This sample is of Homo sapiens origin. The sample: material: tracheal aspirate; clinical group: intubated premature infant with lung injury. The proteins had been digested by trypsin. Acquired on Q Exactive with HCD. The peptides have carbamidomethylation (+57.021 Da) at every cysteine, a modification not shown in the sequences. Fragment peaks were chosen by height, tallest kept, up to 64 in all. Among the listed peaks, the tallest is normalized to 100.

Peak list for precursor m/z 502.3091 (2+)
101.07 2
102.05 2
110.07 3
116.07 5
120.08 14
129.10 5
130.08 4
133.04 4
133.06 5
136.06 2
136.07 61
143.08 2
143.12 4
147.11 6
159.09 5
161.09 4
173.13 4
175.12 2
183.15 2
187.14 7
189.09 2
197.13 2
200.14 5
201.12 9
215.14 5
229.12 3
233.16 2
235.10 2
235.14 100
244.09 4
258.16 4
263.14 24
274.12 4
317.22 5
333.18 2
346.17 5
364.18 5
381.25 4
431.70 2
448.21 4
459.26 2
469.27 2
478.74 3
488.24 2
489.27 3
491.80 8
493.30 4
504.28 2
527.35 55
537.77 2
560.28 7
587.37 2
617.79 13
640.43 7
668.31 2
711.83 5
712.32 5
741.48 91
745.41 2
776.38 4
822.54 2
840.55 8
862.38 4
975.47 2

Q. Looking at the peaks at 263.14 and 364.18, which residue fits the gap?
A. The difference is 101.04, which corresponds to threonine (T), residue mass 101.05.

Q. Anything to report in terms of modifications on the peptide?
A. None to report.

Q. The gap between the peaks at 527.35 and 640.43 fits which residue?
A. The interval measures 113.08 and matches leucine or isoleucine (L/I), residue mass 113.08.

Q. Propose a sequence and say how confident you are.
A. YVTIPLGIK
ID confidence: very strong
Also possible: none found

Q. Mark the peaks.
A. 147.11: y1 | 317.22: y3 | 527.35: y5 | 640.43: y6 | 741.48: y7 | 840.55: y8 | 263.14: b2 | 364.18: b3 | 129.10: y1-H2O | 130.08: y1-NH3 | 822.54: y8-H2O | 346.17: b3-H2O | 459.26: b4-H2O | 235.14: a2 | 493.30: parent-H2O^2 | 173.13: int. VT-CO | 187.14: int. TI-CO | 197.13: int. TI-H2O | 201.12: int. VT | 215.14: int. TI | 381.25: int. IPLG | 136.07: imm. Y